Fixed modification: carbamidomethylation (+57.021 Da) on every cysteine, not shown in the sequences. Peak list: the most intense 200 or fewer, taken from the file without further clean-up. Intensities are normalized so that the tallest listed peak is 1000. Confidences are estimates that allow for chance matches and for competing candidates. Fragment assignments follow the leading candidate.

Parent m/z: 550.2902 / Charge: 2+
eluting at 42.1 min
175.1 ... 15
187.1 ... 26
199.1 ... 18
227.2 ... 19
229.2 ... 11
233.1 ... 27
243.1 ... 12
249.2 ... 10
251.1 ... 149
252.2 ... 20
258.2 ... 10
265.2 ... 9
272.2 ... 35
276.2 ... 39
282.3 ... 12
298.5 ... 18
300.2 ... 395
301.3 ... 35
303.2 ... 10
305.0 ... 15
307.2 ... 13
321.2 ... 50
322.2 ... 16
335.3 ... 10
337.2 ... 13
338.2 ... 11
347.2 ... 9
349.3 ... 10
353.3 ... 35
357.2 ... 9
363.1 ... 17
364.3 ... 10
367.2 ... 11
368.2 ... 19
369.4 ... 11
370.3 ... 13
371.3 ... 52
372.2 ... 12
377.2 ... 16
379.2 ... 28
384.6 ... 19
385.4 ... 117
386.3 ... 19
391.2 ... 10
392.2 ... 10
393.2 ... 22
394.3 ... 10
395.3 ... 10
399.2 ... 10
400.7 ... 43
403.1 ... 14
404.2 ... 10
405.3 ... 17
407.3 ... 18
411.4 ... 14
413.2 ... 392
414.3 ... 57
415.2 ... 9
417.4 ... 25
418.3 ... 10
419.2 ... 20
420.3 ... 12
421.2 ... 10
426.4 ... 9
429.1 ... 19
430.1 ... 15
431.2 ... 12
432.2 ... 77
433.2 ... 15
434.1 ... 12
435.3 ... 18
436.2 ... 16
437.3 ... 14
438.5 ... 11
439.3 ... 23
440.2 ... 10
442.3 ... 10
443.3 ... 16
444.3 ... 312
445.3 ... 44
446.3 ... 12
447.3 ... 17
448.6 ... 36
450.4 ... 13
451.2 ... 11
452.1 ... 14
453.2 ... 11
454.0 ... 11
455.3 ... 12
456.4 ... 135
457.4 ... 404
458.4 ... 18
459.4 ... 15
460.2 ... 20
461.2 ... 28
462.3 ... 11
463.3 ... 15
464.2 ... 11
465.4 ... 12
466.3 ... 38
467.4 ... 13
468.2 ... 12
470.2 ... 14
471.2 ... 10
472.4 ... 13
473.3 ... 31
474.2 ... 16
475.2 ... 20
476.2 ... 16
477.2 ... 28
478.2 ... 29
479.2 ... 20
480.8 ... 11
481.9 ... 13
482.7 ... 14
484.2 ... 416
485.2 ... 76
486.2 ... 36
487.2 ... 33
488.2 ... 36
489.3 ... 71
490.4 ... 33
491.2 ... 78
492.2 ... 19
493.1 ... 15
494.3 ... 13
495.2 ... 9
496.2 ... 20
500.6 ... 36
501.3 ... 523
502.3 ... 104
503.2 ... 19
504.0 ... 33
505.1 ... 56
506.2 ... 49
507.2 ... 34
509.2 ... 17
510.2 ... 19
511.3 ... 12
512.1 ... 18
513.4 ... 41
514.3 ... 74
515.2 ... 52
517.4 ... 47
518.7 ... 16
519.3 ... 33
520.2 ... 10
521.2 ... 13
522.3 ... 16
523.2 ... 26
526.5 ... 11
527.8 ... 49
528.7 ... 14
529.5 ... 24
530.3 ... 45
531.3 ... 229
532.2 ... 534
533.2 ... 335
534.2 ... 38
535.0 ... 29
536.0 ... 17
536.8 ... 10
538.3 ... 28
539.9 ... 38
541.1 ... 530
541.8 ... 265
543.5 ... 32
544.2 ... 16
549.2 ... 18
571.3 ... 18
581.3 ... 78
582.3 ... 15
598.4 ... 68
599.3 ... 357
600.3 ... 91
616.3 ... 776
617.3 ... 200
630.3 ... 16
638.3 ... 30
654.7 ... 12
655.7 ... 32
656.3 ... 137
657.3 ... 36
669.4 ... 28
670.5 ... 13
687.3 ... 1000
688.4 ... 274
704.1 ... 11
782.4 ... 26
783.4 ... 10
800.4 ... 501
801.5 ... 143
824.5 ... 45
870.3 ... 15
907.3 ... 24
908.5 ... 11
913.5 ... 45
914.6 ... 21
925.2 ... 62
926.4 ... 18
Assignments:
276.2 y2
444.3 y4
501.3 y5
251.1 y5^2
616.3 y6
687.3 y7
800.4 y8
913.5 y9
457.4 y9^2
187.1 b2
300.2 b3
413.2 b4
484.2 b5
599.3 b6
656.3 b7
824.5 b9
598.4 y6-18
669.4 y7-18
782.4 y8-18
466.3 b5-18
581.3 b6-18
638.3 b7-18
272.2 a3
385.4 a4
541.1 parent-18^2
414.3 b4 isotope
445.3 y4 isotope
467.4 b5-18 isotope
485.2 b5 isotope
502.3 y5 isotope
582.3 b6-18 isotope
600.3 b6 isotope
617.3 y6 isotope
657.3 b7 isotope
670.5 y7-18 isotope
688.4 y7 isotope
783.4 y8-18 isotope
801.5 y8 isotope
914.6 y9 isotope
Interpretation: GEIIADGPATR - 0.99
Modified residues: none
Mass error: -1.0 ppm
Bond coverage: 7 of 10
Protein match: DNA-directed RNA polymerase subunit beta (rpoB, Q59191)
Residues: 729-739
Taxon: Borreliella burgdorferi
Residues the ladder does not order: G1-E2, P8-A9, T10-R11

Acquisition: Taxon: Borreliella burgdorferi. The sample: run type: fraction series; strain: B31-5A4; material: cell lysate; medium: BSK-II medium; extract: glycerol gradient 10-40% fraction; fraction: fraction 5. The proteins were cleaved with trypsin. Acquired on LTQ Orbitrap Velos with CID. Fragments were measured at unit resolution, so match them within 0.5 m/z.